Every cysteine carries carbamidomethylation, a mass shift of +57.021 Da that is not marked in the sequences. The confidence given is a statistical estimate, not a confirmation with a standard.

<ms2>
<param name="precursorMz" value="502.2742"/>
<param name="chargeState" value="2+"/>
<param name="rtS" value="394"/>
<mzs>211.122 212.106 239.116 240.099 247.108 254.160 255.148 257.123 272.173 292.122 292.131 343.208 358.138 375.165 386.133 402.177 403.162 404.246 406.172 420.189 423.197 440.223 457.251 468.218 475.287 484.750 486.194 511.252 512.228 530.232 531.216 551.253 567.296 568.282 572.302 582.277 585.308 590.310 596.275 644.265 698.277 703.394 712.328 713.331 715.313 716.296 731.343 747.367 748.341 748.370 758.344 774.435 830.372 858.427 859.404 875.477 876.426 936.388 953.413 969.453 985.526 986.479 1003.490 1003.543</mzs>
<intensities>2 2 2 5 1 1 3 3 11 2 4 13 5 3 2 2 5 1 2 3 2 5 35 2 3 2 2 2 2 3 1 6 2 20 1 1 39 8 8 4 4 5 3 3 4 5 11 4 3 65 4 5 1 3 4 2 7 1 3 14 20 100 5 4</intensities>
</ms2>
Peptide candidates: {"QTALDAEKK": "90%"}
Modified residues: none
Chemical formula: C42H74N12O16
Theoretical neutral mass: 1002.5346 Da
Error: -0.7 ppm
Intensity explained: 6%
Source protein: Alanine--tRNA ligase (alaS, B2UKT4)
Protein positions: 807-815
Organism: Akkermansia muciniphila
Assigned peaks: y3 at 404.246; y4 at 475.287; y5 at 590.310; y6 at 703.394; y7 at 774.435; y8 at 875.477; y5-H2O at 572.302; b2-H2O at 212.106; b5-H2O at 511.252; b5-NH3 at 512.228; b6-H2O at 582.277
Looks chimeric with: QQYQNAPR, 2+, precursor 502.75. Ions: b2 at 257.123; y3 at 343.208; y4 at 457.251; y5 at 585.308; y6 at 748.370; b7 at 830.372; y7 at 876.426

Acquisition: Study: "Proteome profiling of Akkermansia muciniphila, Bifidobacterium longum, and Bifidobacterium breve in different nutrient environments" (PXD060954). Derived from Akkermansia muciniphila ATCC BAA-835. Sample conditions: strain: ATCC BAA-835; treatment: monoculture; medium: BHI base medium; material: cell pellet; time: 24 h. Proteolysis was carried out with trypsin. The spectra were recorded on timsTOF Pro.